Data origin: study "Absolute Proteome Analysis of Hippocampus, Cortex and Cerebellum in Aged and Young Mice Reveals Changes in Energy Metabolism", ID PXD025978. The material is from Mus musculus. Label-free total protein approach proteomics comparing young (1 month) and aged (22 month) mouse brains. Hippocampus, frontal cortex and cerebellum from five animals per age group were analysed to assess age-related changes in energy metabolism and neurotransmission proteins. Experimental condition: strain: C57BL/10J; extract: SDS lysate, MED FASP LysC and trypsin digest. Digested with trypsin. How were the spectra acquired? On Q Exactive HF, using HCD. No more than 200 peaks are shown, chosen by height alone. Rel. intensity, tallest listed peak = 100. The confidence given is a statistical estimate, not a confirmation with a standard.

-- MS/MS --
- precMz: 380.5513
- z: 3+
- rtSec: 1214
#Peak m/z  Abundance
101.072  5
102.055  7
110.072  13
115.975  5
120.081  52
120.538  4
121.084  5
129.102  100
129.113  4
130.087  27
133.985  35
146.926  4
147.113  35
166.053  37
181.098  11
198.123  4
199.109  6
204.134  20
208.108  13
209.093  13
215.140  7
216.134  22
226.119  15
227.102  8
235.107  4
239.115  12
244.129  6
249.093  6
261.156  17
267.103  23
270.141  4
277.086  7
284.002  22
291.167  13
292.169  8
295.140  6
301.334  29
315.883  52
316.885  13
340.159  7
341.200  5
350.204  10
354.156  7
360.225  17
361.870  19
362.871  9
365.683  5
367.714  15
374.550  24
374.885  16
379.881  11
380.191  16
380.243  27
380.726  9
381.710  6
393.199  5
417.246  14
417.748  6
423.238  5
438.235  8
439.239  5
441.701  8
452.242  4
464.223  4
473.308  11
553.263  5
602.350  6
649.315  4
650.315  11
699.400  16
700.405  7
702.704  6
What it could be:
1) QPSKPEIVNK (0.99)
Molecular formula: C50H86N14O16 | Calculated monoisotopic mass: 1138.6346 Da | Precursor error: -2.2 ppm | Explained intensity: 38% | Bonds covered: 7 of 9 | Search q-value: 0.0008 | From protein: CD166 antigen (Alcam, Q61490) | Residues: 133-142 | Organism: Mus musculus
Peak identities: y1 = 147.113 | y2 = 261.156 | y3 = 360.225 | y4 = 473.308 | y5 = 602.350 | y6 = 699.400 | y6(2+) = 350.204 | b2 = 226.119 | y1-H2O = 129.102 | y1-NH3 = 130.087 | y2-NH3 = 244.129 | y6-H2O(2+) = 341.200 | b2-H2O = 208.108 | b2-NH3 = 209.093 | b3-H2O = 295.140 | b4-H2O = 423.238 | b6-NH3 = 650.315 | a1 = 101.072 | a2 = 198.123 | prec-H2O(3+) = 374.550 | imm(E) = 102.055 | prec-H2O(3+) iso1 = 374.885 | y6 iso1 = 700.405
Probable second peptide in the scan: THTMGGDFSGK, 3+, precursor 379.84. Ions: y2 = 204.134 | b2 = 239.115 | y3 = 291.167 | b3 = 340.159 | y4 = 438.235 | y5 = 553.263